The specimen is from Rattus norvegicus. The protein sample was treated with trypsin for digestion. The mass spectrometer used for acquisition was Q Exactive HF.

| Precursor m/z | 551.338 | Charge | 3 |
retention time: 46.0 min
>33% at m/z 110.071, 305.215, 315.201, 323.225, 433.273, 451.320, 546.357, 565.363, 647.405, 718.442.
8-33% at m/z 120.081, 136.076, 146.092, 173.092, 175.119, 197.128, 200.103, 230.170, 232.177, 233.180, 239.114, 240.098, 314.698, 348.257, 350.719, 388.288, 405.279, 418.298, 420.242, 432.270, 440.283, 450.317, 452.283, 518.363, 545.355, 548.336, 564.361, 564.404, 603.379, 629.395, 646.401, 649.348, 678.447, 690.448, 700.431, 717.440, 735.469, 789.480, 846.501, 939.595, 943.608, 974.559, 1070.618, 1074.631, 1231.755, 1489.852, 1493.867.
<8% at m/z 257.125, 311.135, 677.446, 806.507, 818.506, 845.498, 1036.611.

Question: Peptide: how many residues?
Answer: The peptide has 9 residues.

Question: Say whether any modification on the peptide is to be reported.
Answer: Yes, record a TMTpro tag on the N-terminus and a TMTpro tag on K9.

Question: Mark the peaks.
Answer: 451.320 is y1 | 565.363 is y2 | 678.447 is y3 | 806.507 is y4 | 433.273 is b1 | 546.357 is b2 | 647.405 is b3 | 718.442 is b4 | 846.501 is b5 | 974.559 is b6 | 548.336 is y2-NH3 | 789.480 is y4-NH3 | 629.395 is b3-H2O | 700.431 is b4-H2O | 1070.618 is b7-NH3 | 405.279 is a1 | 518.363 is a2 | 690.448 is a4 | 818.506 is a5 | 173.092 is internal-TA | 200.103 is internal-AQ | 257.125 is internal-QQ | 305.215 is tag ion

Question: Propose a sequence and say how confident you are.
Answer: [TMTpro]-QITAQQINK[TMTpro] (prob. 99%)

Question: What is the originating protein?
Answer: Regulator of nonsense transcripts 1 (Upf1, A0A0U1RS25), residues 251 to 259.

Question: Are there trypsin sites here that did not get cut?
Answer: It has none.